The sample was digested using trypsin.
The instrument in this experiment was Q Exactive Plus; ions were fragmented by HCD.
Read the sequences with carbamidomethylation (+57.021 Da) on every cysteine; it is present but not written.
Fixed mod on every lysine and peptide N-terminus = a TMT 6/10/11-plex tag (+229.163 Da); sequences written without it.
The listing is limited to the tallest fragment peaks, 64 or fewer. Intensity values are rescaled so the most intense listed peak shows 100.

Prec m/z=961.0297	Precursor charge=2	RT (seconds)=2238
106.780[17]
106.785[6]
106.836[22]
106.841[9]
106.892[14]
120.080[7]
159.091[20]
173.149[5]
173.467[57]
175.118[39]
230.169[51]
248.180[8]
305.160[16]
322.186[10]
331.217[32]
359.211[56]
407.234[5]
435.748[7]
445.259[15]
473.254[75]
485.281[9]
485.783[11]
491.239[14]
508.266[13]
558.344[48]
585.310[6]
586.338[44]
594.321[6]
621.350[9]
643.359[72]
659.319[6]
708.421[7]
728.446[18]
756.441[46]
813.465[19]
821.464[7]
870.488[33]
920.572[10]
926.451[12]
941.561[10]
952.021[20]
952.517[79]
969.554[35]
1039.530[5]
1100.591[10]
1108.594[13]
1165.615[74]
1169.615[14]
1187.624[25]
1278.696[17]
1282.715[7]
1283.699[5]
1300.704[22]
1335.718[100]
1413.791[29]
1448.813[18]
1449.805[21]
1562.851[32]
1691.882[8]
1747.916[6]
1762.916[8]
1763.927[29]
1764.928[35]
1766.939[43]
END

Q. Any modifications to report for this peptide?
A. No, none to report.

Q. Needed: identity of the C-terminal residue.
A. Arginine, R.

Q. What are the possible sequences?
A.
1. ENIGIGGVMSLLWFR (prob. 0.99)

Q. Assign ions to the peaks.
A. 1335.72 is y(12), 473.25 is b(2), 1165.62 is y(10), 643.36 is b(4), 359.21 is b(1), 230.17 is tag ion, 558.34 is a(3), 756.44 is b(5), 586.34 is b(3), 175.12 is y(1), 969.55 is b(8), 870.49 is b(7), 331.22 is a(1), 1562.85 is y(14), 1413.79 is b(12), 1187.62 is b(10), 1300.70 is b(11), 1449.81 is y(13) iso1, 952.02 is precursor-H2O^2, 159.09 is imm(W), 813.47 is b(6), 1448.81 is y(13), 728.45 is a(5), 1278.70 is y(11), 305.16 is y(2)-NH3, 445.26 is a(2), 1169.62 is b(10)-H2O, 491.24 is y(3)-NH3, 1108.59 is y(9), 508.27 is y(3), 941.56 is a(8), 322.19 is y(2), 1100.59 is b(9), 621.35 is y(4), 821.46 is y(6), 120.08 is imm(F)

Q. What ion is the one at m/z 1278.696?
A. What appears at m/z 1278.696 is y(11), namely the last 11 residues (IGGVMSLLWFR), charge 1+.

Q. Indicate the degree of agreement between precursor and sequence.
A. Using the theoretical m/z of 961.0320, one obtains an error of -2.4 ppm.

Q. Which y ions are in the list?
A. y1, y2, y3, y4, y6, y9, y10, y11, y12, y13 and y14.

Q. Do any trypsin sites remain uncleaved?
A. No.